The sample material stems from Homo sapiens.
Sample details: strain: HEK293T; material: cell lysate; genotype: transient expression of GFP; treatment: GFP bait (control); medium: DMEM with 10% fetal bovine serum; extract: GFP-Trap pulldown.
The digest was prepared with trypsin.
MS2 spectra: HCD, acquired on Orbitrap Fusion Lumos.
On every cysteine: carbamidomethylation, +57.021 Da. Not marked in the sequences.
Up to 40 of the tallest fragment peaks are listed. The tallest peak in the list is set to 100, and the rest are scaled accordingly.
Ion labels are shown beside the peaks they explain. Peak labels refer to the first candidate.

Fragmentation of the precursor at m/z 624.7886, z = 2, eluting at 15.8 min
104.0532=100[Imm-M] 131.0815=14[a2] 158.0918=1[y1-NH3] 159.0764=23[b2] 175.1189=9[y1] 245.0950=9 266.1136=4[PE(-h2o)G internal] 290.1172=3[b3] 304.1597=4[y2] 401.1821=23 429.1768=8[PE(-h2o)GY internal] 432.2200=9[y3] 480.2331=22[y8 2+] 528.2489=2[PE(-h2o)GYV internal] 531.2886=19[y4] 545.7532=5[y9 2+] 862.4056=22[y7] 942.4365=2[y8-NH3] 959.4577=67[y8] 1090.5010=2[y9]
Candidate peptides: {"SAMPE(-h2o)GYVQER": "strong"}
Modified residues: dehydration on E5; Calculated monoisotopic mass: 1247.5605 Da; Error: +1.7 ppm; Explained intensity: 91%; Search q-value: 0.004; From protein: Green fluorescent protein (GFP, P42212); Species: Aequorea victoria; Neutral mass: 1247.563 Da; Stretches of unproven order: S1-A2, E5-Y7